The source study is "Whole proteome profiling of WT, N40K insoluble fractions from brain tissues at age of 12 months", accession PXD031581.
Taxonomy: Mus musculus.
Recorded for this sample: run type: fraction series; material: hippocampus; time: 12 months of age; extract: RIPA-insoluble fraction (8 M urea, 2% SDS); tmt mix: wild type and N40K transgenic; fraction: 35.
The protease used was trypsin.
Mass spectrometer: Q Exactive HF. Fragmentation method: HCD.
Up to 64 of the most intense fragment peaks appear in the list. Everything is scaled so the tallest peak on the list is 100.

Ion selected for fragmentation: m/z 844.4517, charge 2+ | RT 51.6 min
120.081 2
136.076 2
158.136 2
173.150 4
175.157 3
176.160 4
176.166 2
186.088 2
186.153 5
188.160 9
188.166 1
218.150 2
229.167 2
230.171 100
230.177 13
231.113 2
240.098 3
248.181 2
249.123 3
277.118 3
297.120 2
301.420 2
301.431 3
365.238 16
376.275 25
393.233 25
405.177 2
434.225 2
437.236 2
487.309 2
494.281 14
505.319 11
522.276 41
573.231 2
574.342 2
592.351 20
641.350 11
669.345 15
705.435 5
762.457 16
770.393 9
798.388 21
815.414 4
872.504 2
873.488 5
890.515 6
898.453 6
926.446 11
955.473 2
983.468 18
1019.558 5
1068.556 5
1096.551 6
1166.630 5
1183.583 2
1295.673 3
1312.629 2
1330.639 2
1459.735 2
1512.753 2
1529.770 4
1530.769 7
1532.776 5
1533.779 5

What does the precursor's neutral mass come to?
It comes to 1686.889 Da, via (m/z − 1.00728) × 2.

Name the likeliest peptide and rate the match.
[+229.1629]-YEFEQGLSEK[+229.1629]
Certainty: firm
Other possibilities: none in contention

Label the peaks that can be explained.
120.081 = immonium F | 136.076 = immonium Y | 186.088 = internal QG | 230.171 = tag ion | 249.123 = internal EF-CO | 277.118 = internal EF | 365.238 = a1 | 376.275 = y1 | 393.233 = b1 | 405.177 = internal FEQ | 487.309 = y2-H2O | 494.281 = a2 | 505.319 = y2 | 522.276 = b2 | 574.342 = y3-H2O | 592.351 = y3 | 641.350 = a3 | 669.345 = b3 | 705.435 = y4 | 762.457 = y5 | 770.393 = a4 | 798.388 = b4 | 872.504 = y6-H2O | 873.488 = y6-NH3 | 890.515 = y6 | 898.453 = a5 | 926.446 = b5 | 955.473 = a6 | 983.468 = b6 | 1019.558 = y7 | 1068.556 = a7 | 1096.551 = b7 | 1166.630 = y8 | 1183.583 = b8 | 1295.673 = y9 | 1312.629 = b9

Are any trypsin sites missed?
Zero.

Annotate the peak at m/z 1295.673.
m/z 1295.673 = y9; the last 9 residues (EFEQGLSEK), charge 1+.